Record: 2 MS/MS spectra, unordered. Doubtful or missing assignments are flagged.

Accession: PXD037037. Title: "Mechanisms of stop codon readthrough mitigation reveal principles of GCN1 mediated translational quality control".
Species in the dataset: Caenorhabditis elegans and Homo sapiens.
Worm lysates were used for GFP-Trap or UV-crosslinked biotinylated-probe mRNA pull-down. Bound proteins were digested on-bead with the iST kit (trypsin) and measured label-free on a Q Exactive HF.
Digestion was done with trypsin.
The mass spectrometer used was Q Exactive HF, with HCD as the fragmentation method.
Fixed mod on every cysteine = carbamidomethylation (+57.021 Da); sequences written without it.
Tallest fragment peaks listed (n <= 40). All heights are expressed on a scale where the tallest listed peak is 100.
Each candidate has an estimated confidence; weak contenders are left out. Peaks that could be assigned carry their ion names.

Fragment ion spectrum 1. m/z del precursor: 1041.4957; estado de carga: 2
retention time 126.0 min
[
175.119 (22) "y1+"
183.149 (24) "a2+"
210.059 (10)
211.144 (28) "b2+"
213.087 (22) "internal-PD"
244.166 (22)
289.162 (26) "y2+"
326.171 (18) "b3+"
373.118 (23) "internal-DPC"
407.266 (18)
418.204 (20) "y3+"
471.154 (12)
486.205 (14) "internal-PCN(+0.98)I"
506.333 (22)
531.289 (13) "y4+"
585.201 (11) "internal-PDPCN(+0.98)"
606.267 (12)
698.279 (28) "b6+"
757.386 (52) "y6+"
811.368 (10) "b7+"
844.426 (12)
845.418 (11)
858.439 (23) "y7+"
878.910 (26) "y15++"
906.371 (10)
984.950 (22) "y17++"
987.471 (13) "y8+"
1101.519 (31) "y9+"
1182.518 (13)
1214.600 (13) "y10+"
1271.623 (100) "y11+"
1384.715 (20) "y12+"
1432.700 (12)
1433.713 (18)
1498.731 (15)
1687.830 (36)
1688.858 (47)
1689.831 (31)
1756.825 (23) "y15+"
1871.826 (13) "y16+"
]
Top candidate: IPDPCN(+0.98)IGLNETPEIENR
Probability: 80%

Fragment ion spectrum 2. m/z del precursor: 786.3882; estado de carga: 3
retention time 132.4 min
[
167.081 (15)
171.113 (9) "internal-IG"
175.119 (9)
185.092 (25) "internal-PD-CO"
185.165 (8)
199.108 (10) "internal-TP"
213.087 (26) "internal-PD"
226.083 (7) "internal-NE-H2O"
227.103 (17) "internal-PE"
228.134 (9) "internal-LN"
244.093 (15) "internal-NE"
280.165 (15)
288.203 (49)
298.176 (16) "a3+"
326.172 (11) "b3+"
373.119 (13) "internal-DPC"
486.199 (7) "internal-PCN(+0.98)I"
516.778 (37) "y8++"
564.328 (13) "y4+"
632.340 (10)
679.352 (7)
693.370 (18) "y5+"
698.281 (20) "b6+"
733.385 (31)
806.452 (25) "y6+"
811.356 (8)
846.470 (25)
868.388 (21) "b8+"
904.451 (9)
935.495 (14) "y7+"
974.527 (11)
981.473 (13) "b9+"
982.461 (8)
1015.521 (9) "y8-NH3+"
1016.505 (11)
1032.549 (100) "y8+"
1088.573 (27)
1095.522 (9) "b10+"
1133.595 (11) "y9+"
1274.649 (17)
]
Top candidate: IPDPCN(+0.98)IGLNETPEIENRFK
Probability: 95%